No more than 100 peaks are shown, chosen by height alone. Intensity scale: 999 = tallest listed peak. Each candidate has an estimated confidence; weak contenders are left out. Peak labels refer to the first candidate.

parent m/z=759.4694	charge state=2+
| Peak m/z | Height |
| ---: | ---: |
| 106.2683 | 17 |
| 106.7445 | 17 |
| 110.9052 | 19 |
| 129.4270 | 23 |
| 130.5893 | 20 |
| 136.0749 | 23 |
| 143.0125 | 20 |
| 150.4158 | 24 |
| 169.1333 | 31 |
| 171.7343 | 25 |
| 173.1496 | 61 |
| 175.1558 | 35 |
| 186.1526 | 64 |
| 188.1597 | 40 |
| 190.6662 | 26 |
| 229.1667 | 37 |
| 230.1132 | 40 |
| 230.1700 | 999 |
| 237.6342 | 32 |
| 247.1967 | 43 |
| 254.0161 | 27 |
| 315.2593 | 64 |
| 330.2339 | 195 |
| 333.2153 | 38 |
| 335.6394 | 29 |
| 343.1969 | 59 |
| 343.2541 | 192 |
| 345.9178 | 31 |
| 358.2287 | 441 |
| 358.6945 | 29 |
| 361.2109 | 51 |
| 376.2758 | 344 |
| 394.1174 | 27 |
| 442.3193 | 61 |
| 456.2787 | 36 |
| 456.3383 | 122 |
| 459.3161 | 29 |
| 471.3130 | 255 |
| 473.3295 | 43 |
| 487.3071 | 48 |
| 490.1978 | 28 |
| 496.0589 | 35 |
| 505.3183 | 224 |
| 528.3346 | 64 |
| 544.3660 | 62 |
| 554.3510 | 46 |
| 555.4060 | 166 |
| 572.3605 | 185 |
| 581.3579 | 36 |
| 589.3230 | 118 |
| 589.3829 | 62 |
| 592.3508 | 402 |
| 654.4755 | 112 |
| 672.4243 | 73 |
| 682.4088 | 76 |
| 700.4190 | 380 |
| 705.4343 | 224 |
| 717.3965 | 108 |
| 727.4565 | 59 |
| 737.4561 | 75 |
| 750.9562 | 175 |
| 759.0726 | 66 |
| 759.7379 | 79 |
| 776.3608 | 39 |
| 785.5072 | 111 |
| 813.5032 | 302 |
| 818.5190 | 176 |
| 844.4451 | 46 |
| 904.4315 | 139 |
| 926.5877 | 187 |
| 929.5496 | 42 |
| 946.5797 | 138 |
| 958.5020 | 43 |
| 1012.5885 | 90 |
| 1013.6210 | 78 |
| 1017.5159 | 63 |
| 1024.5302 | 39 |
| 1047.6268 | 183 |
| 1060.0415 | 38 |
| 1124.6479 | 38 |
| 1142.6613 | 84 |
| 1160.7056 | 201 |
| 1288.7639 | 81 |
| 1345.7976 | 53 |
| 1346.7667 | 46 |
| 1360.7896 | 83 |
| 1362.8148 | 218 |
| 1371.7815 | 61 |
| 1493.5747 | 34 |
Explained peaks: [(376.28, "y1"), (505.32, "y2"), (592.35, "y3"), (705.43, "y4"), (818.52, "y5"), (946.58, "y6"), (1047.63, "y7"), (1160.71, "y8"), (358.23, "b1"), (471.31, "b2"), (572.36, "b3"), (700.42, "b4"), (813.50, "b5"), (926.59, "b6"), (1013.62, "b7"), (1142.66, "b8"), (487.31, "y2-H2O"), (929.55, "y6-NH3"), (554.35, "b3-H2O"), (682.41, "b4-H2O"), (1124.65, "b8-H2O"), (330.23, "a1"), (544.37, "a3"), (672.42, "a4"), (785.51, "a5"), (750.96, "parent-NH3++"), (230.11, "int. TQ"), (343.20, "int. LTQ"), (456.28, "int. LTQL"), (230.17, "cleaved tag")]
Plausible peptides:
1. [TMT6plex]-QLTQLISEK[TMT6plex] - confident
PTMs: a TMT 6/10/11-plex tag on the N-terminus and a TMT 6/10/11-plex tag on K9
Molecular formula: C62[13C]8H122N14[15N]2O20
Calculated monoisotopic mass: 1516.9230 Da
Precursor error: +0.8 ppm
Explained intensity: 63%
Cleavages seen: 8 of 8
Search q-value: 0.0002
Species: Canis lupus
Precursor neutral mass: 1516.924 Da
Residues whose order the peaks leave open: none

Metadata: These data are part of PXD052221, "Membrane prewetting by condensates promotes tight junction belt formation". The sample was sourced from Canis lupus familiaris. Experimental condition: strain: MDCK-II. Protease for the digest: trypsin. Run on Orbitrap Fusion Lumos.